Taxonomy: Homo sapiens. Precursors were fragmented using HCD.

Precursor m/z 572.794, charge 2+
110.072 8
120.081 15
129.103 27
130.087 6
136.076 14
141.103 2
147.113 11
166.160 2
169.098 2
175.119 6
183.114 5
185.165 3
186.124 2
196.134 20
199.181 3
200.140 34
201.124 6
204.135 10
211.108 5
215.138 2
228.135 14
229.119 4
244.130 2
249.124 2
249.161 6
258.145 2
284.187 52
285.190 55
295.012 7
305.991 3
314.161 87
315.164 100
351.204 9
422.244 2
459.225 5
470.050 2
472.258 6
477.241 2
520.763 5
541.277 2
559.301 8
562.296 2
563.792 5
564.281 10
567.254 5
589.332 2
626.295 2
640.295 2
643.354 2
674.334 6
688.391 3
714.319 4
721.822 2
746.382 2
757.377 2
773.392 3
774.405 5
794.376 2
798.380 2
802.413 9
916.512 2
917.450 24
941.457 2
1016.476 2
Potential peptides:
- NIDKDHAFGK (almost certain, 99%)
PTMs: none; Formula: C50H77N15O16; Calculated monoisotopic mass: 1143.5673 Da; Explained intensity: 49%; Observed mass: 1143.573 Da; Order not shown by the fragments: N1-I2
Ion assignments:
m/z 147.113: y1
m/z 204.135: y2
m/z 351.204: y3
m/z 422.244: y4
m/z 559.301: y5
m/z 674.334: y6
m/z 802.413: y7
m/z 917.450: y8
m/z 459.225: y8^2
m/z 228.135: b2
m/z 794.376: b7
m/z 941.457: b8
m/z 129.103: y1-H2O
m/z 130.087: y1-NH3
m/z 186.124: y2-H2O
m/z 211.108: b2-NH3
m/z 200.140: a2
m/z 315.164: a3
m/z 563.792: parent-H2O^2
m/z 564.281: parent-NH3^2
m/z 201.124: internal-ID-CO
m/z 229.119: internal-ID
m/z 244.130: internal-DK
m/z 110.072: immonium H
m/z 120.081: immonium F